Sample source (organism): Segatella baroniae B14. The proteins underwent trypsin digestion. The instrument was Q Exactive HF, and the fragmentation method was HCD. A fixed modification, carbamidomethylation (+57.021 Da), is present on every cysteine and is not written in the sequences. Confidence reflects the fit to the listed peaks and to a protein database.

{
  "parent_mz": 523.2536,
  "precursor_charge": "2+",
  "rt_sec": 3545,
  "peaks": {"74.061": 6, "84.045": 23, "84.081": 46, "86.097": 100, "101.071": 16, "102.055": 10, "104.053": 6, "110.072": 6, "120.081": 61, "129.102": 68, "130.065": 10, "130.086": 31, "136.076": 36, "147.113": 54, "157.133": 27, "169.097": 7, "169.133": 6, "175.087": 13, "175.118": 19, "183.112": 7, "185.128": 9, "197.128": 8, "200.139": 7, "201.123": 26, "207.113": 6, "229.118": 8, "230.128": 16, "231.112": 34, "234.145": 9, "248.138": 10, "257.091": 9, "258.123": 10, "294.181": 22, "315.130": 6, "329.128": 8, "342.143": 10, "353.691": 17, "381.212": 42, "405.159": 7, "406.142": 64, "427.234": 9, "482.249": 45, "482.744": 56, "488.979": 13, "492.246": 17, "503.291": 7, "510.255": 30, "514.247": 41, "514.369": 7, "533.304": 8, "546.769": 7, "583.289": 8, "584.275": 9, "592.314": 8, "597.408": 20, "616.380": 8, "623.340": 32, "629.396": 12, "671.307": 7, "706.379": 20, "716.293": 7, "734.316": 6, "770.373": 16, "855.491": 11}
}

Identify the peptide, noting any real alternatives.
QFM[+15.9949]LESFK
Est. probability: 0.99

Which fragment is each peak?
- 147.113: y1
- 294.181: y2
- 381.212: y3
- 510.255: y4
- 623.340: y5
- 770.373: y6
- 129.102: y1-H2O
- 130.086: y1-NH3
- 492.246: y4-H2O
- 706.379: y6-CH4SO
- 258.123: b2-H2O
- 405.159: b3-H2O
- 406.142: b3-NH3
- 734.316: b6-H2O
- 101.071: a1
- 248.138: a2
- 514.247: precursor-H2O^2+
- 84.045: immonium E-H2O
- 84.081: immonium K-NH3
- 86.097: immonium L/I
- 102.055: immonium E
- 104.053: immonium M
- 120.081: immonium F

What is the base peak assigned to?
That's immonium L/I at m/z 86.097, in other words the immonium ion of leucine or isoleucine.

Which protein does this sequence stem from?
Pullulanase, type I (pulA, D8DXY8), residues 289 to 296.

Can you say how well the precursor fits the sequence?
Theoretical m/z = 523.2548, thus error = -2.3 ppm.